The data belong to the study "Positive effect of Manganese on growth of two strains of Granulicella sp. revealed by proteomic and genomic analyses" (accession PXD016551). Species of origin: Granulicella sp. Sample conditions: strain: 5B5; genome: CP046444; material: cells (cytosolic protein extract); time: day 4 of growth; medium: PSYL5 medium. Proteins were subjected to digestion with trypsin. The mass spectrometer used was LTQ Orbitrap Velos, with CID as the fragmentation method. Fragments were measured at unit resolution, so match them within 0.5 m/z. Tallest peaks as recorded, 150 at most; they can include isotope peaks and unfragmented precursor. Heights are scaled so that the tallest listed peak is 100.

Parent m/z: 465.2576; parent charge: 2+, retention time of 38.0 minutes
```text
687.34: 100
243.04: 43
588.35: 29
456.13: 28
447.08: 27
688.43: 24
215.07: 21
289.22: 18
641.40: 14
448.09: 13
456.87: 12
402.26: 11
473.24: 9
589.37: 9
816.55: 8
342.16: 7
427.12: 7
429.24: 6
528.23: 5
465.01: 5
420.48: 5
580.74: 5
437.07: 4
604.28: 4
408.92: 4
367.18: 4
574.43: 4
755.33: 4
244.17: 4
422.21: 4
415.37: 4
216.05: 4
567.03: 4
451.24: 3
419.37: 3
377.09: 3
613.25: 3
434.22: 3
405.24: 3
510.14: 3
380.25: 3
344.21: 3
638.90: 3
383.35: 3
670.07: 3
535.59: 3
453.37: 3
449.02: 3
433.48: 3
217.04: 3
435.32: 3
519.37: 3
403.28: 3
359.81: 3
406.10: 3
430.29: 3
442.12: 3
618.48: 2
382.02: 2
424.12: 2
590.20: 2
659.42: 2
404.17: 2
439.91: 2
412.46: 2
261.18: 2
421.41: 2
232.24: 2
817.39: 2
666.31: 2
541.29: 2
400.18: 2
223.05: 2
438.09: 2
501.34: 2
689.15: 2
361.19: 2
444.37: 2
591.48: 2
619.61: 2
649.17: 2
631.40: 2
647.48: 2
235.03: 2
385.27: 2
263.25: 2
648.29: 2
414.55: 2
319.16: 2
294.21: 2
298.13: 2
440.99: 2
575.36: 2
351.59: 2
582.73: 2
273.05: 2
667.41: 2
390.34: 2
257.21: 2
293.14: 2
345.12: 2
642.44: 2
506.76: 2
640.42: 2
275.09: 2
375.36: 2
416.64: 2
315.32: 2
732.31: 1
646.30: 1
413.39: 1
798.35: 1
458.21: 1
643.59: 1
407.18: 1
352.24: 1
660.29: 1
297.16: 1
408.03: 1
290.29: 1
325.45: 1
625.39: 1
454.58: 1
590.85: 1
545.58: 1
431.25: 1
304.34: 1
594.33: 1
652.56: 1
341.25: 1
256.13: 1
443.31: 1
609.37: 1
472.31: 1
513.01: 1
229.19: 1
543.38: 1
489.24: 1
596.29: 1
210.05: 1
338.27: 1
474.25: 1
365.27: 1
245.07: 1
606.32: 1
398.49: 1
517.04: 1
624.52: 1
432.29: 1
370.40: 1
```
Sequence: LEVDALGGR
P(correct): 99%
Modified residues: none
Formula: C39H68N12O14
Theoretical neutral mass: 928.4978 Da
Mass error: +3.1 ppm
Share of listed intensity explained: 45%
Backbone bonds with an ion: 7 of 8
From protein: Membrane fusion protein (Multidrug efflux system) (HDF16_000035, A0A7W8E1J4)
Residues: 347-355
Order taken from the database: L1-E2
Annotated peaks: y7 (687.34), b2 (243.04), y6 (588.35), y7 iso1 (688.43), a2 or y2-NH3 (215.07), y3 (289.22), b6 (641.40), y4 (402.26), y5 (473.24), y6 iso1 (589.37), b3 (342.16), b5 (528.23), b8 (755.33), y4 iso1 (403.28), y2 (232.24), b6 iso1 (642.44), y5 iso1 (474.25)